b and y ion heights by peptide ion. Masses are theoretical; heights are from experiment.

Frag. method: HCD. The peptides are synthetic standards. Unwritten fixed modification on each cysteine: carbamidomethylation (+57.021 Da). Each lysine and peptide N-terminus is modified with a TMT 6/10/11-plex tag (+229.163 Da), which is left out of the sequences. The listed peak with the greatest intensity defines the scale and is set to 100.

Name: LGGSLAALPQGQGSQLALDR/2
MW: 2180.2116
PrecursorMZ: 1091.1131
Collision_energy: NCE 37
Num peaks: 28
175.119 55 y1
290.146 6 y2
343.254 33 b1
400.276 15 b2
403.230 6 y3
457.297 13 b3
474.267 10 y4
544.329 41 b4
587.351 6 y5
635.331 2 y12^2
657.413 38 b5
715.410 3 y6
728.450 72 b6
799.488 100 b7
802.442 4 y7
859.463 7 y8
912.572 60 b8
987.522 3 y9
1044.543 10 y10
1137.683 4 b10
1172.602 3 y11
1269.655 56 y12
1322.763 1 b12
1382.739 9 y13
1453.776 8 y14
1524.813 7 y15
1637.897 1 y16
1838.972 3 y19

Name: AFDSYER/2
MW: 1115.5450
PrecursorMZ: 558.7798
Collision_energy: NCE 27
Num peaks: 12
175.119 100 y1
301.207 16 b1
304.162 3 y2
448.276 5 b2
467.225 1 y3
554.257 74 y4
563.303 74 b3
650.335 10 b4
669.284 2 y5
813.398 11 b5
816.352 5 y6
942.441 22 b6

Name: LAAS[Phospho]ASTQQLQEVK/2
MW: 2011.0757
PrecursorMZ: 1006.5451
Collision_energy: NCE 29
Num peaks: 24
343.254 67 b1
376.276 100 y1
414.291 60 b2
475.344 48 y2
485.328 44 b3
604.387 35 y3
652.327 2 b4
723.364 1 b5
732.445 32 y4
810.396 3 b6
845.529 23 y5
973.588 21 y6
1039.502 2 b8
1101.646 11 y7
1167.561 4 b9
1202.694 13 y8
1280.645 5 b10
1289.726 16 y9
1360.763 19 y10
1408.703 3 b11
1527.762 3 y11
1537.746 3 b12
1636.814 3 b13
1669.836 2 y13

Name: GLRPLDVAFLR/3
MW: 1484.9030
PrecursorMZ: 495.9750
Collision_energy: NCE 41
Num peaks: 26
175.119 83 y1
278.692 19 b3^2
287.192 16 b1
288.203 9 y2
327.218 3 b4^2
383.760 4 b5^2
400.276 27 b2
435.271 13 y3
441.274 100 b6^2
465.774 2 y8^2
490.808 30 b7^2
506.309 32 y4
526.327 57 b8^2
543.825 1 y9^2
556.377 3 b3
599.861 17 b9^2
600.367 14 y10^2
605.377 61 y5
720.404 31 y6
766.514 1 b5
833.488 11 y7
881.541 7 b6
930.541 31 y8
980.609 3 b7
1051.646 7 b8
1198.715 1 b9

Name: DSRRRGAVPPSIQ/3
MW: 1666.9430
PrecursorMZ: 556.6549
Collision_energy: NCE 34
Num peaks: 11
147.076 100 y1
260.160 18 y2
345.197 28 b1
444.245 4 y4
514.799 6 b7^2
541.298 27 y5
564.333 9 b8^2
662.384 26 y12^2
704.902 22 b11^2
744.431 6 b4
761.444 19 b12^2

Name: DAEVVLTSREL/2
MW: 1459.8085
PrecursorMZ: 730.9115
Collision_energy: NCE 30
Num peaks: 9
345.197 100 b1
545.277 67 b3
600.843 100 b9^2
644.345 67 b4
665.364 67 b10^2
743.414 100 b5
856.498 33 b6
916.546 33 y8
1116.626 33 y10

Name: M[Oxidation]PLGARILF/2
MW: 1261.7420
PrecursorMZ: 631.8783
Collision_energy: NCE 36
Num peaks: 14
166.086 5 y1
279.170 7 y2
377.206 20 b1
436.255 9 b6^2
443.779 2 y8^2
492.797 6 b7^2
548.355 2 y4
549.339 5 b8^2
587.342 6 b3
644.364 6 b4
676.414 10 y6
715.401 3 b5
789.498 5 y7
886.551 100 y8

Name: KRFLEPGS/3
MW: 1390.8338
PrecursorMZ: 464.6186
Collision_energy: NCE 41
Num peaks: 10
106.050 65 y1
163.071 20 y2
260.124 100 y3
294.218 25 b1^2
372.268 70 b2^2
445.802 38 b3^2
502.344 48 b4^2
566.866 70 b5^2
587.428 8 b1
615.392 12 b6^2

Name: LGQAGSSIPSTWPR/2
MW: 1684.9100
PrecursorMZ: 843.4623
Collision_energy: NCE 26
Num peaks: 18
175.119 38 y1
272.172 35 y2
343.254 85 b1
400.276 39 b2
458.251 19 y3
528.334 52 b3
599.371 55 b4
656.393 14 b5
743.383 99 y6
830.457 37 b7
856.468 16 y7
943.541 100 b8
1030.532 12 y9
1087.553 37 y10
1127.626 11 b10
1158.590 27 y11
1343.670 39 y13
1414.753 19 b12

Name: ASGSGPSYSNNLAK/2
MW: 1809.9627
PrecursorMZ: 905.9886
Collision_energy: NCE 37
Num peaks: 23
301.207 64 b1
376.276 100 y1
388.239 40 b2
445.261 29 b3
447.313 72 y2
532.293 47 b4
560.397 27 y3
589.314 44 b5
674.440 79 y4
686.367 4 b6
773.399 31 b7
788.483 9 y5
875.515 16 y6
936.462 21 b8
1023.494 16 b9
1038.578 5 y7
1137.537 6 b10
1222.663 3 y9
1251.580 9 b11
1279.684 5 y10
1364.664 4 b12
1435.702 3 b13
1510.770 2 y13

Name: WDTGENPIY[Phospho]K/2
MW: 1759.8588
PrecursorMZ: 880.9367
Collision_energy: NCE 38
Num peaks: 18
376.276 64 y1
416.250 42 b1
531.276 100 b2
619.305 42 y2
632.324 19 b3
673.316 3 y9^2
689.346 14 b4
732.389 5 y3
818.388 37 b5
829.442 63 y4
932.431 51 b6
943.485 11 y5
1029.484 7 b7
1129.549 6 y7
1142.568 9 b8
1230.597 8 y8
1345.624 3 y9
1385.598 2 b9

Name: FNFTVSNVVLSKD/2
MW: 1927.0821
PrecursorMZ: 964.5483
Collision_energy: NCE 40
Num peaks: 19
377.239 62 b1
491.282 100 b2
578.335 61 y3
638.350 57 b3
691.419 54 y4
739.398 73 b4
790.487 32 y5
838.466 37 b5
889.556 11 y6
925.498 27 b6
1003.599 11 y7
1039.541 55 b7
1090.631 21 y8
1138.609 29 b8
1189.699 7 y9
1237.678 18 b9
1290.747 5 y10
1350.762 6 b10
1437.794 3 b11